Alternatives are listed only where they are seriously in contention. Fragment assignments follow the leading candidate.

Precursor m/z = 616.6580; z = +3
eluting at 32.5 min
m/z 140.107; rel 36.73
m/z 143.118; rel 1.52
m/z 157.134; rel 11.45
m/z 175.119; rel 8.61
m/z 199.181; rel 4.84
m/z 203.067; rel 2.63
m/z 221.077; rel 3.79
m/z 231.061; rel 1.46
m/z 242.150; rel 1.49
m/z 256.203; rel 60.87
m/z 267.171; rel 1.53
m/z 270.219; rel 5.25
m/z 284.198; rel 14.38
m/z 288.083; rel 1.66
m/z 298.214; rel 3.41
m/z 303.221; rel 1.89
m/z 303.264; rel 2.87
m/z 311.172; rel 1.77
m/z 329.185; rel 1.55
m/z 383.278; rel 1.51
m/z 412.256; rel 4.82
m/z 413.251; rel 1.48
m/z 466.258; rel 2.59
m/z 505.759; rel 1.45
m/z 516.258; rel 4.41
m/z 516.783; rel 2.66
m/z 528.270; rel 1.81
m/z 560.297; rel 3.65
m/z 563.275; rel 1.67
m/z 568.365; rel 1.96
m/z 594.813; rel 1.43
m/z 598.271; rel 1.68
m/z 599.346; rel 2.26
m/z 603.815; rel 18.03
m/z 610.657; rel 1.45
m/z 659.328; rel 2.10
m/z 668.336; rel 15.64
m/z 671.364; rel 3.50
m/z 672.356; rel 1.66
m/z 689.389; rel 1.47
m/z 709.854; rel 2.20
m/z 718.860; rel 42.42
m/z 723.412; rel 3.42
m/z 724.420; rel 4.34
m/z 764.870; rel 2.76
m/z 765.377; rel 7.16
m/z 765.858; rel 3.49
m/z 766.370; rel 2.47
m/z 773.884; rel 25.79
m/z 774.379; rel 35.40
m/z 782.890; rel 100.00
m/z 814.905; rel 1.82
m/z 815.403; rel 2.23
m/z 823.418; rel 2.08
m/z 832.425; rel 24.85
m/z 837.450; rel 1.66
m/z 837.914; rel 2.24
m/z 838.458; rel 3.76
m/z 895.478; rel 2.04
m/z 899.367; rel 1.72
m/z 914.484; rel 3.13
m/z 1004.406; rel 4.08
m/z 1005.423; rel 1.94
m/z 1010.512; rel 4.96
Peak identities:
* 175.12 = y1
* 466.26 = y9^2
* 516.78 = y10^2
* 560.30 = y11^2
* 603.82 = y12^2
* 668.34 = y13^2
* 718.86 = y14^2
* 782.89 = y15^2
* 832.43 = y16^2
* 284.20 = b2
* 412.26 = b3
* 671.36 = y6-NH3
* 914.48 = y9-NH3
* 594.81 = y12-H2O^2
* 659.33 = y13-H2O^2
* 773.88 = y15-H2O^2
* 774.38 = y15-NH3^2
* 823.42 = y16-H2O^2
* 267.17 = b2-NH3
* 157.13 = a1
* 256.20 = a2
* 610.66 = precursor-H2O^3
* 311.17 = int(VQT-H2O)
* 329.19 = int(VQT)
What it could be:
#1 K(prop)VQTESSTGSVGSNRVR (confidence 0.90)
Modifications: propionylation on K1
Elemental formula: C74H130N26O29
Precursor error: +1.3 ppm
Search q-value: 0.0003
Measured neutral mass: 1846.952 Da

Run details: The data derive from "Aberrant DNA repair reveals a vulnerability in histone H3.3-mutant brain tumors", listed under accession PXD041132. Derived from Homo sapiens. The sample: strain: U2OS; material: cells (histone gel bands from total extract). The sample was digested using trypsin. How were the spectra acquired? On Q Exactive HF, using HCD.